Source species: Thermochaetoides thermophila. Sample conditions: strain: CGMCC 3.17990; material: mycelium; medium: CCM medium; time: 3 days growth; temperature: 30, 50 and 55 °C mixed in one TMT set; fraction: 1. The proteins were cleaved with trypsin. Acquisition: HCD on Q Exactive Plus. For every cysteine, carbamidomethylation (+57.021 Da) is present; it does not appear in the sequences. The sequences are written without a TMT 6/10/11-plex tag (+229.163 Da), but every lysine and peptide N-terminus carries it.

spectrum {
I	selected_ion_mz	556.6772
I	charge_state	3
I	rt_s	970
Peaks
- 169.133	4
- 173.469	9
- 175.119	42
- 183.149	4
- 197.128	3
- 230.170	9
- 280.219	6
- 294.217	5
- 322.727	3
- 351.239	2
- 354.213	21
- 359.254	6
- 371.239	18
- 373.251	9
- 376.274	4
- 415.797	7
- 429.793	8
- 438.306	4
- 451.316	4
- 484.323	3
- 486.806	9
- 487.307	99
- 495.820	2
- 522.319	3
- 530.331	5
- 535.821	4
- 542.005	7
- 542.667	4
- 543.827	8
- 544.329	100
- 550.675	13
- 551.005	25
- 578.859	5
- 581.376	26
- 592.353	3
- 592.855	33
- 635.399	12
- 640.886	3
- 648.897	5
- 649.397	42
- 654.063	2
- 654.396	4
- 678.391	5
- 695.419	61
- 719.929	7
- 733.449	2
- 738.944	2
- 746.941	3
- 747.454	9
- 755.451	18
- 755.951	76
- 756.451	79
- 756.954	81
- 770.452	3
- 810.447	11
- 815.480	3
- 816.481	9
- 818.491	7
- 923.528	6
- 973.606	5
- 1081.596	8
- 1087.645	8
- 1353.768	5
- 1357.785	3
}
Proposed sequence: KGTLDNPIPVR
Certainty: 0.99
Molecular formula: C69[13C]8H132N18[15N]2O20
Error: -2.3 ppm
Share of listed intensity explained: 59%
Neutral mass: 1667.010 Da
Order taken from the database: P9-V10
Marked peaks: 175.119 y1+ | 371.239 y3+ | 484.323 y4+ | 581.376 y5+ | 695.419 y6+ | 810.447 y7+ | 923.528 y8+ | 1081.596 y10+ | 294.217 b1++ | 322.727 b2++ | 373.251 b3++ | 429.793 b4++ | 973.606 b5+ | 487.307 b5++ | 1087.645 b6+ | 544.329 b6++ | 592.855 b7++ | 649.397 b8++ | 747.454 b10++ | 354.213 y3-NH3+ | 678.391 y6-NH3+ | 535.821 b6-NH3++ | 640.886 b8-NH3++ | 738.944 b10-NH3++ | 550.675 p-H2O+++ | 551.005 p-NH3+++ | 169.133 internal PV-CO | 197.128 internal PV | 230.170 cleaved tag